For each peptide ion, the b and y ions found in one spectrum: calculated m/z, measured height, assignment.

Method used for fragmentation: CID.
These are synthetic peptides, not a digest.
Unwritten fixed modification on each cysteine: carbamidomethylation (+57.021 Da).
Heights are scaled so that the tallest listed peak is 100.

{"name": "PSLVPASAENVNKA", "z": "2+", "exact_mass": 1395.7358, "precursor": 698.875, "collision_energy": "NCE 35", "data": [[298.176, 12, "b3"], [332.193, 1, "y3"], [397.245, 21, "b4"], [494.297, 1, "b5"], [500.757, 3, "y10(2+)"], [545.304, 2, "y5"], [565.334, 2, "b6"], [652.366, 2, "b7"], [654.351, 9, "b13(2+)"], [674.347, 2, "y6"], [723.404, 1, "b8"], [745.384, 2, "y7"], [832.416, 3, "y8"], [852.446, 2, "b9"], [903.453, 2, "y9"], [1000.506, 100, "y10"], [1065.557, 3, "b11"], [1099.574, 5, "y11"], [1179.600, 2, "b12"], [1212.658, 2, "y12"]]}

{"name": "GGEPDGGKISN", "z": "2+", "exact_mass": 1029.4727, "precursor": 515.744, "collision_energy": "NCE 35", "data": [[220.093, 2, "y2"], [244.093, 6, "b3"], [333.177, 2, "y3"], [341.146, 2, "b4"], [394.201, 100, "y8(2+)"], [449.717, 9, "b10(2+)"], [456.173, 3, "b5"], [458.722, 16, "y9(2+)"], [461.272, 2, "y4"], [487.233, 2, "y10(2+)"], [570.215, 2, "b7"], [575.315, 3, "y6"], [690.342, 3, "y7"], [698.310, 2, "b8"], [787.394, 36, "y8"], [811.394, 5, "b9"], [898.427, 6, "b10"]]}

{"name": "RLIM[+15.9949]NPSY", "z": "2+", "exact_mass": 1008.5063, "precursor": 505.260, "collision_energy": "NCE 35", "data": [[182.081, 31, "y1"], [270.192, 2, "b2"], [322.681, 3, "b5(2+)"], [366.166, 38, "y3"], [371.207, 12, "b6(2+)"], [383.277, 15, "b3"], [414.723, 100, "b7(2+)"], [480.209, 14, "y4"], [530.312, 20, "b4"], [627.244, 9, "y5"], [644.355, 60, "b5"], [740.328, 2, "y6"], [828.440, 65, "b7"]]}

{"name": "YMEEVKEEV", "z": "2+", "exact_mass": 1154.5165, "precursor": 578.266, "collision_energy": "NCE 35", "data": [[247.129, 4, "y2"], [295.111, 31, "b2"], [302.171, 2, "y5(2+)"], [376.171, 3, "y3"], [424.154, 12, "b3"], [431.214, 12, "y7(2+)"], [455.205, 3, "b7(2+)"], [496.734, 6, "y8(2+)"], [504.266, 28, "y4"], [519.726, 52, "b8(2+)"], [553.196, 19, "b4"], [603.335, 25, "y5"], [652.265, 19, "b5"], [732.377, 22, "y6"], [780.360, 4, "b6"], [861.420, 100, "y7"], [909.402, 10, "b7"], [992.461, 5, "y8"], [1038.445, 24, "b8"]]}

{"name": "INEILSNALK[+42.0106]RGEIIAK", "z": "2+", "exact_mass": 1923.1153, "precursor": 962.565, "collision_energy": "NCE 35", "data": [[331.234, 24, "y3"], [357.177, 43, "b3"], [444.318, 27, "y4"], [470.261, 26, "b4"], [478.798, 1, "y8(2+)"], [535.340, 3, "y9(2+)"], [569.827, 6, "b10(2+)"], [570.859, 4, "y10(2+)"], [573.361, 9, "y5"], [583.345, 15, "b5"], [627.880, 47, "y11(2+)"], [630.382, 26, "y6"], [647.878, 27, "b11(2+)"], [670.377, 14, "b6"], [671.396, 15, "y12(2+)"], [676.388, 46, "b12(2+)"], [727.938, 25, "y13(2+)"], [740.910, 95, "b13(2+)"], [784.420, 50, "b7"], [786.483, 100, "y7"], [797.452, 63, "b14(2+)"], [849.001, 41, "y15(2+)"], [853.994, 18, "b15(2+)"], [855.457, 26, "b8"], [889.512, 30, "b16(2+)"], [906.023, 36, "y16(2+)"], [956.589, 14, "y8"], [968.541, 7, "b9"], [1069.673, 32, "y9"], [1138.647, 13, "b10"], [1140.710, 37, "y10"], [1254.753, 33, "y11"], [1294.748, 29, "b11"], [1341.785, 55, "y12"], [1351.769, 13, "b12"], [1454.869, 30, "y13"], [1480.812, 87, "b13"], [1567.953, 8, "y14"], [1593.896, 63, "b14"], [1696.996, 1, "y15"], [1706.980, 55, "b15"], [1778.017, 20, "b16"]]}

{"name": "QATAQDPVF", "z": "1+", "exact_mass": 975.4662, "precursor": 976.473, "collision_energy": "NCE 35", "data": [[301.151, 6, "b3"], [362.207, 42, "y3"], [372.188, 2, "b4"], [477.234, 25, "y4"], [500.246, 19, "b5"], [605.293, 13, "y5"], [615.273, 100, "b6"], [676.330, 16, "y6"], [712.326, 5, "b7"], [777.378, 61, "y7"], [811.394, 99, "b8"], [848.415, 4, "y8"]]}

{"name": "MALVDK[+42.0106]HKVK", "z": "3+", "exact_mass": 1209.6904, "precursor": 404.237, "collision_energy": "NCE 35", "data": [[203.085, 11, "b2"], [316.169, 3, "b3"], [341.224, 13, "y5(2+)"], [398.737, 6, "y6(2+)"], [448.272, 14, "y7(2+)"], [504.814, 94, "y8(2+)"], [530.264, 3, "b5"], [532.800, 2, "b9(2+)"], [540.332, 100, "y9(2+)"]]}

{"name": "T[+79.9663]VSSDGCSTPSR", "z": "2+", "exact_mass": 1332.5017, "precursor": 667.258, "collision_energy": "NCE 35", "data": [[262.151, 2, "y2"], [281.090, 24, "b2"], [359.204, 100, "y3"], [368.122, 9, "b3"], [440.185, 1, "y8(2+)"], [455.154, 2, "b4"], [460.251, 22, "y4"], [527.217, 27, "y10(2+)"], [547.283, 27, "y5"], [570.181, 9, "b5"], [627.202, 10, "b6"], [707.314, 16, "y6"], [764.336, 31, "y7"], [787.233, 6, "b7"], [874.265, 5, "b8"], [879.362, 10, "y8"], [966.395, 24, "y9"], [975.312, 19, "b9"], [1053.427, 84, "y10"], [1159.397, 3, "b11"]]}

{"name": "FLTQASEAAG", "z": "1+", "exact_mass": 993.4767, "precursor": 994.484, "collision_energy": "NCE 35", "data": [[490.266, 2, "b4"], [561.303, 7, "b5"], [633.284, 3, "y7"], [648.335, 3, "b6"], [734.332, 5, "y8"], [777.378, 19, "b7"], [848.415, 49, "b8"], [919.452, 100, "b9"]]}